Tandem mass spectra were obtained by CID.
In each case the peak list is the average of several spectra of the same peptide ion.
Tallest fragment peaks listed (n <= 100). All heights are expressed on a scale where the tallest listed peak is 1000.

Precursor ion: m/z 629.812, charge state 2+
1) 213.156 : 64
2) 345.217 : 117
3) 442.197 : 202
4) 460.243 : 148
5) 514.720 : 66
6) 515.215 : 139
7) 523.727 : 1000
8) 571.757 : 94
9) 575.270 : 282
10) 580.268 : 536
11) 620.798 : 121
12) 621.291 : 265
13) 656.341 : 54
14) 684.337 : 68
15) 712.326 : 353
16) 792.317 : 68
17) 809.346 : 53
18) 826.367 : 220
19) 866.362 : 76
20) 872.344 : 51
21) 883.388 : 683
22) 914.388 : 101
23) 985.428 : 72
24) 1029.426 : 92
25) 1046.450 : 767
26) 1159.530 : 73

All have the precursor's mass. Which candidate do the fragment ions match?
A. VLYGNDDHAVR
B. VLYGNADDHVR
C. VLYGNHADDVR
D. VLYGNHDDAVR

D.

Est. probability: 0.99
Peak identities:
  213.16 b2+
  345.22 y3+
  442.20 y8++
  460.24 y4+
  514.72 y9-H2O++
  515.22 y9-NH3++
  523.73 y9++
  571.76 y10-NH3++
  575.27 y5+
  580.27 y10++
  620.80 precursor-H2O++
  621.29 precursor-NH3++
  656.34 a6+
  684.34 b6+
  712.33 y6+
  809.35 y7-NH3+
  826.37 y7+
  866.36 y8-NH3+
  883.39 y8+
  914.39 b8+
  985.43 b9+
  1029.43 y9-NH3+
  1046.45 y9+
  1159.53 y10+